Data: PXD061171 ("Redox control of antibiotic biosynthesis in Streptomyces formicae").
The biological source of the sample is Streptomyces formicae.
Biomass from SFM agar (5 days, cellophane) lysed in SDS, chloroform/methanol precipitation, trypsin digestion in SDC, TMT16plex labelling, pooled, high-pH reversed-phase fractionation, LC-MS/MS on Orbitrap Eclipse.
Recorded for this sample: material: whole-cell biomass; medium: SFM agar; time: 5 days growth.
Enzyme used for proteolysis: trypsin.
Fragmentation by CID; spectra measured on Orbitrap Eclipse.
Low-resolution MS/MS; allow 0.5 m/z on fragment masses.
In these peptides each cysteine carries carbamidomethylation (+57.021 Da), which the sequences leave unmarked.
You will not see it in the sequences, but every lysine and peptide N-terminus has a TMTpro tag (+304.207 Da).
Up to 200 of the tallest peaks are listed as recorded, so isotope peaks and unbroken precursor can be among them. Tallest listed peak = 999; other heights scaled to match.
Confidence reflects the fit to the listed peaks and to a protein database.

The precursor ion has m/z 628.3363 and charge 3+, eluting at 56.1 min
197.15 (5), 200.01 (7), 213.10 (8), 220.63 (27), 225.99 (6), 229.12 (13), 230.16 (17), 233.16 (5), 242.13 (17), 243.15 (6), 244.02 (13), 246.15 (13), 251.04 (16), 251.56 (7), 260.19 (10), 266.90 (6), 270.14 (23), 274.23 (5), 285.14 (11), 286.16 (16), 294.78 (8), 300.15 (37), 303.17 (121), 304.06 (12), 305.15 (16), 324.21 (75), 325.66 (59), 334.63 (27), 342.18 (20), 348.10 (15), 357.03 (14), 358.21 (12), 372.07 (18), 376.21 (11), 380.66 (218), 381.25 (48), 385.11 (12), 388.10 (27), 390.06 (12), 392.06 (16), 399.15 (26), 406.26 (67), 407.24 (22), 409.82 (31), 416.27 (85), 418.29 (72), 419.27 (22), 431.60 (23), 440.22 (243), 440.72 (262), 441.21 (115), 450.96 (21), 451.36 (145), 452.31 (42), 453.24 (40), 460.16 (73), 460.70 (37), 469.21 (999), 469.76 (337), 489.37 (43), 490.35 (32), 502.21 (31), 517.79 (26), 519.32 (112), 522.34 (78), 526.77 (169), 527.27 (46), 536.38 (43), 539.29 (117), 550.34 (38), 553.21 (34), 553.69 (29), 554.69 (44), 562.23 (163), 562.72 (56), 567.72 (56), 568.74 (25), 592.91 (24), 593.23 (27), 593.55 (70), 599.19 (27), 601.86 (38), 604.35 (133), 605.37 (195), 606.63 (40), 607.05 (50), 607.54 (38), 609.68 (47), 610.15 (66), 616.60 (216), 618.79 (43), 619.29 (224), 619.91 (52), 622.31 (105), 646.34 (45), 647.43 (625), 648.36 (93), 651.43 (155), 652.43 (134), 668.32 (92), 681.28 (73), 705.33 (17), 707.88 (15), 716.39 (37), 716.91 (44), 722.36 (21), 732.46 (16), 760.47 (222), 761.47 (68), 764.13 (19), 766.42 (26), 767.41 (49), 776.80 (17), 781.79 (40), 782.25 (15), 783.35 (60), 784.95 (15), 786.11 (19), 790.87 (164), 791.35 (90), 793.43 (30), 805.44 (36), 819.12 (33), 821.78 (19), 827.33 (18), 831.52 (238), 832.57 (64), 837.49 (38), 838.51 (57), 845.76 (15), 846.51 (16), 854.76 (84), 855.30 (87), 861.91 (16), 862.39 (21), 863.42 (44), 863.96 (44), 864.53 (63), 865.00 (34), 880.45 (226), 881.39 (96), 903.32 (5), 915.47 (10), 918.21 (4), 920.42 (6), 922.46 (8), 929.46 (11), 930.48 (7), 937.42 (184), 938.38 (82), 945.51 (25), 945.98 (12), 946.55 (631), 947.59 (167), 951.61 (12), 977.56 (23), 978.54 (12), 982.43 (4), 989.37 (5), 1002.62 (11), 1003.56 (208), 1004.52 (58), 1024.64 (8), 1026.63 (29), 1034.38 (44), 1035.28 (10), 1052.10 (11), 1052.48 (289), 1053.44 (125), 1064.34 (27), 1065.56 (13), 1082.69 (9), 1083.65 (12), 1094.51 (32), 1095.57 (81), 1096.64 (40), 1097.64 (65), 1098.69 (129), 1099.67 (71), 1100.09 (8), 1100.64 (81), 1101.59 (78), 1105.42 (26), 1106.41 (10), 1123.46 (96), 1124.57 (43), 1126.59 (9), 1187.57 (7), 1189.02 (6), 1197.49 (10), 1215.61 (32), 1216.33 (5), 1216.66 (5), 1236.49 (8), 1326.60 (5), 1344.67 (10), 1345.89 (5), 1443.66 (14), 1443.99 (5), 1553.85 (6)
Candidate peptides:
#1 TLQLADGPDEVHQR [confident, 99%]
PTMs: only the fixed ones
Error: +0.1 ppm
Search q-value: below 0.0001
Protein: Butyryl-CoA dehydrogenase (KY5_1549, A0A291Q503)
Protein positions: 386-399
Observed mass: 1881.987 Da
Stretches of unproven order: none
Fragment ions:
* 303.17 = y2
* 406.26 = b1
* 407.24 = b1+i
* 416.27 = b5(2+)
* 440.22 = y3
* 440.72 = y7(2+)
* 469.21 = y8(2+)
* 519.32 = b2
* 526.77 = y9(2+)
* 539.29 = y4
* 562.23 = y10(2+)
* 618.79 = y11(2+)
* 622.31 = precursor-H2O(3+)
* 647.43 = b3
* 648.36 = b3+i
* 668.32 = y5
* 722.36 = b11(2+)
* 760.47 = b4
* 761.47 = b4+i
* 783.35 = y6
* 790.87 = b12(2+)
* 831.52 = b5
* 832.57 = b5+i
* 855.30 = b13(2+)
* 880.45 = y7
* 881.39 = y7+i
* 937.42 = y8
* 938.38 = y8+i
* 946.55 = b6
* 947.59 = b6+i
* 1003.56 = b7
* 1004.52 = b7+i
* 1052.48 = y9
* 1053.44 = y9+i
* 1100.64 = b8
* 1123.46 = y10
* 1124.57 = y10+i
* 1215.61 = b9